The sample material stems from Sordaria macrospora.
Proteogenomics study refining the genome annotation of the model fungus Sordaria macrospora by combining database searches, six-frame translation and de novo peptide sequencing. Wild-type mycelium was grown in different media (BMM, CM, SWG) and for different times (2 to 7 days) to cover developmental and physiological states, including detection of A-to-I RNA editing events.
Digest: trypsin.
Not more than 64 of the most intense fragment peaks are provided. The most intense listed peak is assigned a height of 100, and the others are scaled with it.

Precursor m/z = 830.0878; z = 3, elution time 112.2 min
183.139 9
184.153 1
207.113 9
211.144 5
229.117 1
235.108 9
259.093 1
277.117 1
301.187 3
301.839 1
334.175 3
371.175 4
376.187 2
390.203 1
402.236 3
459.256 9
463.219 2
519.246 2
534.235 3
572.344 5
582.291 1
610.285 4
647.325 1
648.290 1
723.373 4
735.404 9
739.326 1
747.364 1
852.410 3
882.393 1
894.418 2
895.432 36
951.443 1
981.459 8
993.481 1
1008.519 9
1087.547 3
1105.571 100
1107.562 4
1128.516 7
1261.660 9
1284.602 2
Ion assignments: 301.19 y3, 402.24 y4, 459.26 y5, 572.34 y6, 735.40 y7, 895.43 y8, 1008.52 y9, 1105.57 y10, 1261.66 y12, 235.11 b2, 334.18 b3, 463.22 b4, 610.29 b5, 723.37 b6, 852.41 b7, 981.46 b8, 1128.52 b9, 1284.60 b11, 1087.55 y10-H2O, 207.11 a2, 582.29 a5, 211.14 internal-PI, 229.12 internal-VE, 259.09 internal-EE, 277.12 internal-EF, 371.18 internal-PIC(cam), 376.19 internal-VEF, 390.20 internal-EFI, 519.25 internal-EFIE, 534.24 internal-PIC(cam)Y, 647.33 internal-PIC(cam)YI
Match: AYVEFIEEFVGVPIC(cam)YIGTGPK
Certainty: almost certain
PTMs: carbamidomethylation on C15
Formula: C118H174N24O33S
Mass error: +0.8 ppm
Explained intensity: 92%
Bond coverage: 18 of 21
Taxon: Sordaria macrospora
Order not fixed by the main ion series: A1-Y2, G20-K22